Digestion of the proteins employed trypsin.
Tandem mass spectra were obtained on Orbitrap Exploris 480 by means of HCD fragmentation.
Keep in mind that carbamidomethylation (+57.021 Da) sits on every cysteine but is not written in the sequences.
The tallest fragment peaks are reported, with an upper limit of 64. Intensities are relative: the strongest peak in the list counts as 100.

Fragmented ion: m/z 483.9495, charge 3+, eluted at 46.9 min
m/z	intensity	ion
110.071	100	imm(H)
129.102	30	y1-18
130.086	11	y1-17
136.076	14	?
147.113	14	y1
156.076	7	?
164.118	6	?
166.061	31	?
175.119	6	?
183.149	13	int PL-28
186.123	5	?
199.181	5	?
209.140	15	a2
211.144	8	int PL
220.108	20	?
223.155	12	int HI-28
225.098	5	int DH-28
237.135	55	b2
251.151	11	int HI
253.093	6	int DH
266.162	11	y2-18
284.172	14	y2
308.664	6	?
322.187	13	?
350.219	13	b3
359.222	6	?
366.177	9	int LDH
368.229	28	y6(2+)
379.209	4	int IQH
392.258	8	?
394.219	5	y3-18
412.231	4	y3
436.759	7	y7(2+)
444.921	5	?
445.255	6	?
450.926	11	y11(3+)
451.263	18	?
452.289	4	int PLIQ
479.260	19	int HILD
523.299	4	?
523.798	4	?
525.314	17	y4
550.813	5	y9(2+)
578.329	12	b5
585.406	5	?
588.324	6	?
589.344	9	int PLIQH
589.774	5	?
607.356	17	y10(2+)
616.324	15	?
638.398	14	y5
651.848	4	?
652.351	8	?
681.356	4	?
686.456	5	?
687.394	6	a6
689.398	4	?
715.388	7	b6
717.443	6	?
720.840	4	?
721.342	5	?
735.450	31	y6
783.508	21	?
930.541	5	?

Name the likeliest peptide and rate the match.
VHILDHPLIQHK
Assignment confidence: secure